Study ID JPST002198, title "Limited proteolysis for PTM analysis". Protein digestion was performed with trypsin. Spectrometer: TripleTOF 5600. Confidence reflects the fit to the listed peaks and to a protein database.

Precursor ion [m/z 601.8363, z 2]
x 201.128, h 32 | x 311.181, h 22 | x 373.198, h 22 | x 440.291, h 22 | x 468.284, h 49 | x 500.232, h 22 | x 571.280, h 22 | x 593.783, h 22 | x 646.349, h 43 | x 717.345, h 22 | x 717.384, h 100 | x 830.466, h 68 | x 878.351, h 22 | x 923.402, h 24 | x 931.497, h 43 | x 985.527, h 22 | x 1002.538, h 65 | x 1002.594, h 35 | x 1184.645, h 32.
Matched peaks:
646.35	y6
717.38	y7
830.47	y8
931.50	y9
1002.54	y10
201.13	b2
985.53	b10
468.28	b5-H2O
Candidates, best first:
- SLATLAEDALAK (very high, 99%)
PTMs: none | Formula: C52H91N13O19 | Mass error: +2.2 ppm | Share of listed intensity explained: 61% | Cleavages seen: 6 of 11 | Taxon: Escherichia coli | Order taken from the database: S1-L2, E7-L10, A11-K12